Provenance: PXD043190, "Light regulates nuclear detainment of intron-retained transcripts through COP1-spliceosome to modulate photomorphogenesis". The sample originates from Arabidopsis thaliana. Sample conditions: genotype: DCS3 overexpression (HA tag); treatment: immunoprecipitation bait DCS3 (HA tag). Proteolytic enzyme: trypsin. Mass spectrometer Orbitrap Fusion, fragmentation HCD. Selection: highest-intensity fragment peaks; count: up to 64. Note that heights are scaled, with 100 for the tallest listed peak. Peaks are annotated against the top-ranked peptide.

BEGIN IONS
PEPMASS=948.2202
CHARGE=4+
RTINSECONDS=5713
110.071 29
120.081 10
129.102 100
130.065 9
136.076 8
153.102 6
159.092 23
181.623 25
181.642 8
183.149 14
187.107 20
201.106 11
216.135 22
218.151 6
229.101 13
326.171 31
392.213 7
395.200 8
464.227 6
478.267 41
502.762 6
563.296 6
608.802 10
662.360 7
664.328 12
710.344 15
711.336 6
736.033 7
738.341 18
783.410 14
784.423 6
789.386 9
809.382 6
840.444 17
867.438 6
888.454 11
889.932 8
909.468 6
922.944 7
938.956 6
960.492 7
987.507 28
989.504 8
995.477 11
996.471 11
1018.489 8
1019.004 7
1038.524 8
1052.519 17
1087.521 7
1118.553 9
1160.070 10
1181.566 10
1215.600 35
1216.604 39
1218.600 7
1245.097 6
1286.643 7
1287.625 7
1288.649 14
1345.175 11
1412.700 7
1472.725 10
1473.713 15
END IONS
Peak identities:
218.151	y_2+
478.267	y_4+
783.410	y_7+
392.213	y_7++
840.444	y_8+
987.507	y_9+
1118.553	y_10+
1215.600	y_11+
1286.643	y_12+
1472.725	y_13+
216.135	b_2+
502.762	b_9++
129.102	y_1-H2O+
326.171	PID internal
464.227	PTQH internal
563.296	PTQHV internal
110.071	imm(H)
120.081	imm(F)
136.076	imm(Y)
159.092	imm(W)
1216.604	y_11+ iso1
Call: SKPIDPTQHVVFYNPTHDQLWAPMFGPAHPYAK
Posterior probability: 0.90
Next best: -
Modifications: none | Monoisotopic mass: 3788.8562 Da | Precursor neutral mass: 3788.852 Da | Order not shown by the fragments: S1-K2, P3-H9, V10-L20, P27-H29, P30-Y31, A32-K33